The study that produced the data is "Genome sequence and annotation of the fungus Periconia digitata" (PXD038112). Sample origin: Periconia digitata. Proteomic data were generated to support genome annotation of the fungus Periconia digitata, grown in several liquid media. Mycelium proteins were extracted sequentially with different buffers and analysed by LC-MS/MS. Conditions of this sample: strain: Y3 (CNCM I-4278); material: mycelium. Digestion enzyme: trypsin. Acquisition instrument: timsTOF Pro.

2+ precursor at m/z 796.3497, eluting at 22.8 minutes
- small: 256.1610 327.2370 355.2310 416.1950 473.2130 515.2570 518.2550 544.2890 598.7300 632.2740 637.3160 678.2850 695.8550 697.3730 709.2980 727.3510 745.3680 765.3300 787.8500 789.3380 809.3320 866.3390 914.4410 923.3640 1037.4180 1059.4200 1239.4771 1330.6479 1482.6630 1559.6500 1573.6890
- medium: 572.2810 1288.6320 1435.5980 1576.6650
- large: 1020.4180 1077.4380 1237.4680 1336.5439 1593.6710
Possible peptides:
1) GVVVC[+57.0215]GPGGMC[+57.0215]DEVR (secure, 99%)
PTMs: carbamidomethylation on C5 and carbamidomethylation on C11; Chemical formula: C63H106N20O22S3; Calculated mass: 1590.6953 Da; Mass error: -6.5 ppm; Share of listed intensity explained: 59%; Bond coverage: 10 of 14; Measured neutral mass: 1590.685 Da
Peak assignments: 256.1610 -> b3, 327.2370 -> a4, 355.2310 -> b4, 416.1950 -> int VVC[+57.0215]G, 515.2570 -> b5, 518.2550 -> y4, 544.2890 -> a6, 572.2810 -> b6, 678.2850 -> y5, 709.2980 -> y13-H2O²⁺, 787.8500 -> precursor-NH3²⁺, 809.3320 -> y6, 866.3390 -> y7, 923.3640 -> y8, 1020.4180 -> y9, 1059.4200 -> y10-H2O, 1077.4380 -> y10, 1237.4680 -> y11, 1336.5439 -> y12, 1435.5980 -> y13